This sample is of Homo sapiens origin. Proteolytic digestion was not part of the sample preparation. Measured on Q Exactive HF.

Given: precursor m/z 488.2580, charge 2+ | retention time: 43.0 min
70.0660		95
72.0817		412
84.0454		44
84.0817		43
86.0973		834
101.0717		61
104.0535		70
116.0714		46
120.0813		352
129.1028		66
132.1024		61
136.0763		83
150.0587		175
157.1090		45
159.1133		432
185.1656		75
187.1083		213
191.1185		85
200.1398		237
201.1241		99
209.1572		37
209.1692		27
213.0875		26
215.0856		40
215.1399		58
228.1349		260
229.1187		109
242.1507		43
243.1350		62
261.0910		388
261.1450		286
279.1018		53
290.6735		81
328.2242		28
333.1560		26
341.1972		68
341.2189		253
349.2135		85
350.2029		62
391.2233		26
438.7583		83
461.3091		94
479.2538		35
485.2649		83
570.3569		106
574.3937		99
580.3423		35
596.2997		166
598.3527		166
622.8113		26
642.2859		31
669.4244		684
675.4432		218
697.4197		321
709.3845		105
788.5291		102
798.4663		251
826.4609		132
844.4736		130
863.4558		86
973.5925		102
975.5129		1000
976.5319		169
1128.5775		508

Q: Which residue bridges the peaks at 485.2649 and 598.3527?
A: The residue matching the gap of 113.0878 is leucine or isoleucine (L/I), residue mass 113.0841.

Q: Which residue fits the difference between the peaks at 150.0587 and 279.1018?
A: Taking the difference yields 129.0431, in agreement with glutamate (E), residue mass 129.0426.

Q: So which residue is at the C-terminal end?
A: Methionine (M).

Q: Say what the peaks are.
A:
y(1) +M: 150.0587
y(2) +E: 279.1018
b(4): 485.2649
b(4)^2: 243.1350
b(5) +I: 598.3527
b(6) +V: 697.4197
b(6)^2: 349.2135
b(7) +E: 826.4609
y(2)-H2O: 261.0910
b(5)-H2O: 580.3423
b(5)-H2O^2: 290.6735
a(5): 570.3569
a(6): 669.4244
a(7): 798.4663
p-H2O^2: 479.2538
p: 975.5129
immonium P: 70.0660
immonium V: 72.0817
immonium E-H2O: 84.0454
immonium K-NH3: 84.0817
immonium L/I: 86.0973
immonium M: 104.0535

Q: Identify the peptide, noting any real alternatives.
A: RPCKIVEM
Posterior probability: 95%
Likely also present: SVITIVKSK [z=2] - b(2) 187.1083, y(4) 461.3091, y(5) 574.3937, y(6) 675.4432, y(7) 788.5291